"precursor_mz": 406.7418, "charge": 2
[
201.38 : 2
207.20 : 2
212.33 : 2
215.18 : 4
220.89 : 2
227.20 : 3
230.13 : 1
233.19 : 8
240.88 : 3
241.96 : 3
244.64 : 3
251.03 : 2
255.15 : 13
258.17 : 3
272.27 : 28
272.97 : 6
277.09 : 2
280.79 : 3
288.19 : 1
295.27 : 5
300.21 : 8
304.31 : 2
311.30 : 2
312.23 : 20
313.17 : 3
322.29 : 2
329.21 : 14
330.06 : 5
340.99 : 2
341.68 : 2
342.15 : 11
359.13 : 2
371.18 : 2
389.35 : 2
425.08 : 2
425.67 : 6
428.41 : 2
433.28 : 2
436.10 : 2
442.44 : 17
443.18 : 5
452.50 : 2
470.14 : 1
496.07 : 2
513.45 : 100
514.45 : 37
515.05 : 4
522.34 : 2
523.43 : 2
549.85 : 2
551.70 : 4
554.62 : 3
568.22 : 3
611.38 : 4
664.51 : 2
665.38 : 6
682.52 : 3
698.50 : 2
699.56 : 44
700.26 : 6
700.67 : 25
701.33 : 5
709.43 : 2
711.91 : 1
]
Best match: IWALGPR [0.99]
Modifications: none
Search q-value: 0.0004
Peaks accounted for: 255.15 (y2-NH3); 272.27 (y2 or a2); 300.21 (b2); 312.23 (y3-NH3); 329.21 (y3); 371.18 (b3); 442.44 (y4); 513.45 (y5); 514.45 (y5 13C); 523.43 (b5-H2O); 682.52 (y6-NH3); 699.56 (y6)

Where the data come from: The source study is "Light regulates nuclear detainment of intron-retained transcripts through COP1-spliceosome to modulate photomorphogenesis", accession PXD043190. The sample was obtained from Arabidopsis thaliana. Recorded for this sample: genotype: DCS4 overexpression (Flag tag); treatment: immunoprecipitation bait DCS4 (Flag tag). Cleavage enzyme: trypsin. The instrument was Orbitrap Fusion, and the fragmentation method was HCD. MS2 resolution: low (0.5 m/z tolerance).